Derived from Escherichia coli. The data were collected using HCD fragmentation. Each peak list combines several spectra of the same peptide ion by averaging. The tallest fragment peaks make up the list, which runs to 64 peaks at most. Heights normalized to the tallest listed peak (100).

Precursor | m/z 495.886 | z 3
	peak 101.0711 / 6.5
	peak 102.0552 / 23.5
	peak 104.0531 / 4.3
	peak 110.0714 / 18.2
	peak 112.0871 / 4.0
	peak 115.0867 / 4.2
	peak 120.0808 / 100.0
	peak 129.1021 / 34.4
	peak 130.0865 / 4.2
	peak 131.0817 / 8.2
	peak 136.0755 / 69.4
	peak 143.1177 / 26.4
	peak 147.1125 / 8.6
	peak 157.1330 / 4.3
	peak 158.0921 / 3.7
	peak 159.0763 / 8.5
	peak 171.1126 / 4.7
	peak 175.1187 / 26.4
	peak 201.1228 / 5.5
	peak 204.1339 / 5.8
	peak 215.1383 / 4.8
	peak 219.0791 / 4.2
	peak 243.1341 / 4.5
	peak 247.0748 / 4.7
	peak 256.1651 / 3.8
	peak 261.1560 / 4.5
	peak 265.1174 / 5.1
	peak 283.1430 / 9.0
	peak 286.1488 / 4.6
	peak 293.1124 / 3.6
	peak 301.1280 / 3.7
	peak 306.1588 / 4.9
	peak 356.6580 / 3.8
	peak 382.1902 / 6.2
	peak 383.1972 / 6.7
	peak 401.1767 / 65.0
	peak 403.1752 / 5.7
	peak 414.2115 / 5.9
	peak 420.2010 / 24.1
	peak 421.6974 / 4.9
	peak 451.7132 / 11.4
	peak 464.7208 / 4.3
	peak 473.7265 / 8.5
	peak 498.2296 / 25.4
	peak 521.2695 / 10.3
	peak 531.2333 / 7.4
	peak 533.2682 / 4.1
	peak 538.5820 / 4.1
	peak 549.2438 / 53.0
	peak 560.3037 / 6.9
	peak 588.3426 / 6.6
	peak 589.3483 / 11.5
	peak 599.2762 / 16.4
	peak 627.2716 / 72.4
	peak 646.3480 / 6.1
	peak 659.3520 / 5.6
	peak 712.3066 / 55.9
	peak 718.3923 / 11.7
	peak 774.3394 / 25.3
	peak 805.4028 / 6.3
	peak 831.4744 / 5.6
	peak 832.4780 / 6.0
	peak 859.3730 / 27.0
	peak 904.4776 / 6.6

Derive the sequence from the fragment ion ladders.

The precursor ion at m/z 495.886 carries charge 3+, so its neutral mass is 1484.636 Da.

Take water plus a proton (19.018) as the start and read the y series from the C-terminus:
y1 175.1187: +156.1009 = R
y2 306.1588: +131.0401 = M
y3 420.2010: +114.0422 = N
y4 549.2438: +129.0428 = E
y5 712.3066: +163.0628 = Y
y6 859.3730: +147.0664 = F
From the end of the y ladder to the whole peptide (MH+): 626.27 = residues left unassigned

Start at 1.007 (a proton) and follow the b series from the N-terminus:
b2 286.1488: +285.1415 = perhaps E + R, or V + W (order unknown)
b3 401.1767: +115.0279 = D
b4 498.2296: +97.0529 = P
b5 627.2716: +129.0420 = E
b6 774.3394: +147.0678 = F

Partial sequence: (285.1415 Da)DPEFYENMR.

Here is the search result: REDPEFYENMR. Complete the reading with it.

RE weighs 285.144, for the gap of 285.1415.
The whole peptide comes to 1484.635 Da, against 1484.636 measured.

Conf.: very strong, 99%
Annotation:
102.0552  imm(E)
104.0531  imm(M)
112.0871  imm(R-NH3)
120.0808  imm(F)
136.0755  imm(Y)
158.0921  y1-NH3
175.1187  y1
265.1174  internal YE-CO
286.1488  b2
293.1124  internal YE
306.1588  y2
356.6580  y5++
401.1767  b3
403.1752  y3-NH3
420.2010  y3
498.2296  b4
531.2333  y4-H2O
549.2438  y4
599.2762  a5
627.2716  b5
712.3066  y5
774.3394  b6
859.3730  y6